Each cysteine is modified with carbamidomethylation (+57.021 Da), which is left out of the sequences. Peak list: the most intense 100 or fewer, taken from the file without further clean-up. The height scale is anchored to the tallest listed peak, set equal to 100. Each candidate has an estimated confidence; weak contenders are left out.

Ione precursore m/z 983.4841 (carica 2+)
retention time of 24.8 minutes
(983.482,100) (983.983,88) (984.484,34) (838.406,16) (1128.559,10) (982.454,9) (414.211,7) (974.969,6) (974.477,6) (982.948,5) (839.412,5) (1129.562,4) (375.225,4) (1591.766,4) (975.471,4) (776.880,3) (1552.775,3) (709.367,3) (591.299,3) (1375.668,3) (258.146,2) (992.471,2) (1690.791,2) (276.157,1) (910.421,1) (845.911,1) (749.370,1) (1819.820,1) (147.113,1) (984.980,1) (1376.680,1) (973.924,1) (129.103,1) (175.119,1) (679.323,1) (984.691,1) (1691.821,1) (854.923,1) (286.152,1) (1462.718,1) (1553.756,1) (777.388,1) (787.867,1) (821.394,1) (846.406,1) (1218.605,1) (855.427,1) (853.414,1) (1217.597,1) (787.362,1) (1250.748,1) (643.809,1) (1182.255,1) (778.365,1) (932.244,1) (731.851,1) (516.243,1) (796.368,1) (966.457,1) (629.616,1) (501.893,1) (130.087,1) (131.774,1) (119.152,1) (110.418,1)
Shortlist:
  REQPPTEPGPQSASEVEK | secure
Mods: none
Chemical formula: C82H132N24O32
Monoisotopic mass: 1964.9439 Da
Intensity explained: 89%
From protein: Opioid growth factor receptor (OGFR, Q9NZT2)
Residues the ladder does not order: R1-E2, P4-T6, P8-G9, P10-Q11, S12-A13
Annotated peaks: prec^2+ = 983.482; prec^2+ 13C = 983.983; prec^2+ 13C2 = 984.484; b7 = 838.406; y11 = 1128.559; b3 = 414.211; y9 = 974.477; b7 13C = 839.412; y11 13C = 1129.562; y3 = 375.225; b15 = 1591.766; y15^2+ = 776.880; y15 = 1552.775; b6 = 709.367; y5 = 591.299; b13 = 1375.668; y2-H2O = 258.146; b9 = 992.471; b16 = 1690.791; y2 = 276.157; b17^2+ = 910.421; b16^2+ = 845.911; y7 = 749.370; y1 = 147.113; prec^2+ 13C3 = 984.980; b13 13C = 1376.680; y1-H2O = 129.103; b13-H2O^2+ = 679.323; b2 = 286.152; b14 = 1462.718; y15^2+ 13C = 777.388; b15-NH3^2+ = 787.867; b7-NH3 = 821.394; b16^2+ 13C = 846.406; b11 13C = 1218.605; b11 = 1217.597; b15-H2O^2+ = 787.362; b12-H2O^2+ = 643.809; b14^2+ = 731.851; b15^2+ = 796.368; y1-NH3 = 130.087

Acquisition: Derived from Homo sapiens. Protease: trypsin. The data were collected using HCD fragmentation.